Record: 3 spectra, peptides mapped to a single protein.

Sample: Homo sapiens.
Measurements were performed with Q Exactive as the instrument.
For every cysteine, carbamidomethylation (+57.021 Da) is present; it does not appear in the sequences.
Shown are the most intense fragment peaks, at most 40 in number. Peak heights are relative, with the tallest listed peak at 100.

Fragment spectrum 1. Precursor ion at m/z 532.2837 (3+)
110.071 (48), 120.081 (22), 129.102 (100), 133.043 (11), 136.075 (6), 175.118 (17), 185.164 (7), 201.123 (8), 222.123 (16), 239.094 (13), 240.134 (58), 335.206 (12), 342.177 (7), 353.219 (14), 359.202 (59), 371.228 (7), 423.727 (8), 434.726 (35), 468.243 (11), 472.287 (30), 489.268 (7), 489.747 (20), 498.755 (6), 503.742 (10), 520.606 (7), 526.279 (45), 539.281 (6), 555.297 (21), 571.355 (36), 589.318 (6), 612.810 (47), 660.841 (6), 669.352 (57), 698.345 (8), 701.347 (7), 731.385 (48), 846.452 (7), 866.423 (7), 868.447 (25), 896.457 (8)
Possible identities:
* EKLDLQHCVLPSR [0.99]
Marked peaks: 175.118 y1; 359.202 y3; 472.287 y4; 571.355 y5; 731.385 y6; 868.447 y7; 434.726 y7++; 498.755 y8++; 555.297 y9++; 612.810 y10++; 669.352 y11++; 489.268 y12+++; 371.228 b3; 342.177 y3-NH3; 489.747 y8-H2O++; 660.841 y11-NH3++; 240.134 b2-H2O; 353.219 b3-H2O; 468.243 b4-H2O; 846.452 b7-H2O; 423.727 b7-H2O++; 503.742 b8-H2O++; 526.279 parent-H2O+++; 110.071 immonium H; 133.043 immonium C(cam)

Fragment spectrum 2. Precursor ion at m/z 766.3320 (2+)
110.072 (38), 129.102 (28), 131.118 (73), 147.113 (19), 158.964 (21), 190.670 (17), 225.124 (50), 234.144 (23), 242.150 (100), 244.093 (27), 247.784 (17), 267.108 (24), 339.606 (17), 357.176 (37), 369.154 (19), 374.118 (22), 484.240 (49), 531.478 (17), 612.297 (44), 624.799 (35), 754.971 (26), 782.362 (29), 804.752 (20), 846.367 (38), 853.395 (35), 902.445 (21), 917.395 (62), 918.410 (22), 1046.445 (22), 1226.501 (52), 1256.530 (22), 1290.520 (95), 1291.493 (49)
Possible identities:
* LQDEEASM(ox)GASYSK [0.99]
Marked peaks: 147.113 y1; 234.144 y2; 484.240 y4; 612.297 y6; 846.367 y8; 917.395 y9; 1046.445 y10; 1290.520 y12; 242.150 b2; 357.176 b3; 129.102 y1-H2O; 782.362 y8-CH4SO; 853.395 y9-CH4SO; 1226.501 y12-CH4SO; 225.124 b2-NH3; 244.093 int QD; 374.118 int DEE; 918.410 y9 isotope

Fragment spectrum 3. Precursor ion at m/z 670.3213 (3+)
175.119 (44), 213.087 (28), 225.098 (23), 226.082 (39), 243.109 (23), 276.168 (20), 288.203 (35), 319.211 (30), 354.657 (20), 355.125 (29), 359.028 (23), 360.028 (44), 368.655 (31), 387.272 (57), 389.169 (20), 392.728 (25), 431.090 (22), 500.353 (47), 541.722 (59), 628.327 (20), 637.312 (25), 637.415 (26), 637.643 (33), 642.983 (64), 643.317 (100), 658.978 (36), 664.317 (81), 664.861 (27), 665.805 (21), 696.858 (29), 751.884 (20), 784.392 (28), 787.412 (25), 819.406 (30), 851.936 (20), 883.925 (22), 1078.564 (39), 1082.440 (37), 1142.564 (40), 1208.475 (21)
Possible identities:
* QNEASSHIQDDM(ox)HLVIR [0.99]
Marked peaks: 175.119 y1; 288.203 y2; 387.272 y3; 500.353 y4; 637.415 y5; 319.211 y5++; 392.728 y6++; 1142.564 y9; 628.327 y10++; 696.858 y11++; 819.406 y14++; 883.925 y15++; 243.109 b2; 1078.564 y9-CH4SO; 664.861 y11-CH4SO++; 787.412 y14-CH4SO++; 851.936 y15-CH4SO++; 225.098 b2-H2O; 226.082 b2-NH3; 355.125 b3-NH3; 368.655 b7-H2O++; 1208.475 b11-NH3; 664.317 parent-H2O+++

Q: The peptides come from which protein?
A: Fanconi anemia group D2 protein (FANCD2, Q9BXW9).

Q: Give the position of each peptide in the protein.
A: LQDEEASMGASYSK (120-133), EKLDLQHCVLPSR (303-315), QNEASSHIQDDMHLVIR (544-560).

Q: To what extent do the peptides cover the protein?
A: Residue count: 44 covered of 1451 total (3%).